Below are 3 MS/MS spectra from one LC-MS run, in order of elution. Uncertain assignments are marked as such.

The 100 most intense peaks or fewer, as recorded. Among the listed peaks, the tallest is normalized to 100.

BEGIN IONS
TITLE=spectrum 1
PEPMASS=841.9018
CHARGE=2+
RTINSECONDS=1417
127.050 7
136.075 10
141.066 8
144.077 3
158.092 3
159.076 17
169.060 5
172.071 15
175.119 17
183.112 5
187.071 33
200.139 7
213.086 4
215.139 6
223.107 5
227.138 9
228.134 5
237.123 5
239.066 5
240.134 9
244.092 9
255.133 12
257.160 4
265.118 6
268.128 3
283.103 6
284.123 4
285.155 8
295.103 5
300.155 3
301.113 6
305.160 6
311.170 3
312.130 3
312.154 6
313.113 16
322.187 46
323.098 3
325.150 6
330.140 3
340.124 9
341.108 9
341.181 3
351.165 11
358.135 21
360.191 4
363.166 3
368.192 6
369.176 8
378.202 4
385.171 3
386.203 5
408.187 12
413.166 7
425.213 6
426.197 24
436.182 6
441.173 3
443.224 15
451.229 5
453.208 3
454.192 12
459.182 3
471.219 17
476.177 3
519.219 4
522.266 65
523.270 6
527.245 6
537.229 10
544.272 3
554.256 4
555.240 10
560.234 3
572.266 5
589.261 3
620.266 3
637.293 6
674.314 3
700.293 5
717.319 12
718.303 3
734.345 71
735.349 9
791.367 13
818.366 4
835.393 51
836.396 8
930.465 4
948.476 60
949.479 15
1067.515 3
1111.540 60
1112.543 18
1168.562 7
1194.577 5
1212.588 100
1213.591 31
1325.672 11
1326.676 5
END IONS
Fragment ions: none
Top hit: no reliable match

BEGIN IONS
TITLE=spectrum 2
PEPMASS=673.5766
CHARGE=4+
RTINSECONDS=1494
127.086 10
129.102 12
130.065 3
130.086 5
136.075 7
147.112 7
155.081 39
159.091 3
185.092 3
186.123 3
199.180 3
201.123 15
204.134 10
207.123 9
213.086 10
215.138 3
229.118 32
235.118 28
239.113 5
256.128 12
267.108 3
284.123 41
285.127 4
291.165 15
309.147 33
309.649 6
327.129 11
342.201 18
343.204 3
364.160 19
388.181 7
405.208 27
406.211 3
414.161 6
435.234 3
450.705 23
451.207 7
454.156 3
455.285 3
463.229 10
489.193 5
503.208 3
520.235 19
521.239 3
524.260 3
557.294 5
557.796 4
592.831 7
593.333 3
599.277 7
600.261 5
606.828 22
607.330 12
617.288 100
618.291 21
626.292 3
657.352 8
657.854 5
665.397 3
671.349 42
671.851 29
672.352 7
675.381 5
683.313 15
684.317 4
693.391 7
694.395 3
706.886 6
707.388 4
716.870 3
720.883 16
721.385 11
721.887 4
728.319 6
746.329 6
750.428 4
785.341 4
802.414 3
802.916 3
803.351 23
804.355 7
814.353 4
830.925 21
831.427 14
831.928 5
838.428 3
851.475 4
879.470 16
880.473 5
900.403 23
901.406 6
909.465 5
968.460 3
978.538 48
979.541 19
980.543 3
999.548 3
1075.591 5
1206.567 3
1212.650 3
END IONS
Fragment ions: none
Top hit: no peptide assigned

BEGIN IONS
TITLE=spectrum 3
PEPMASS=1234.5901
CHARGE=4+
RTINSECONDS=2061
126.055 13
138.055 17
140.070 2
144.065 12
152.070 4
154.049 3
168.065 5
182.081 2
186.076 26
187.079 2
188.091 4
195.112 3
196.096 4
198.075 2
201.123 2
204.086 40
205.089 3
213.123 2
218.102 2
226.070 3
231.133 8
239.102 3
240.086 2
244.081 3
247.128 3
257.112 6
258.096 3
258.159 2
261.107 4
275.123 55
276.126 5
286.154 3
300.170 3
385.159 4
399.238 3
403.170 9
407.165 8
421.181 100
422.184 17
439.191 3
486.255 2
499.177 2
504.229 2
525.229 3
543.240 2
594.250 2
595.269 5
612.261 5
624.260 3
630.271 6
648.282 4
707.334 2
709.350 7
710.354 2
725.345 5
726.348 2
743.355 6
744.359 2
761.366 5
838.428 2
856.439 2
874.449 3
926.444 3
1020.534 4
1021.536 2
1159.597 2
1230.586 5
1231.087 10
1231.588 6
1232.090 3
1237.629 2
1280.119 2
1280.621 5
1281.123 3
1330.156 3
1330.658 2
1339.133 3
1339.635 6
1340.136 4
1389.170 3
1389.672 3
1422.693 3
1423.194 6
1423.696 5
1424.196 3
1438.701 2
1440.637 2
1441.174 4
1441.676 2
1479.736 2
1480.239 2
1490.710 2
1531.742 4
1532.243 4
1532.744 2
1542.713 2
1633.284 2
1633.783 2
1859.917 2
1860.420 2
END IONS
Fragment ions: none
Top hit: unidentified

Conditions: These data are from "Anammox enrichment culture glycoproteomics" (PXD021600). Organisms in this study: Candidatus Kuenenia stuttgartensis and Candidatus Brocadia sapporoensis. Sample conditions: material: enrichment culture biomass. Proteins were cut into peptides with trypsin. Fragment spectra were generated by HCD and measured on Q Exactive.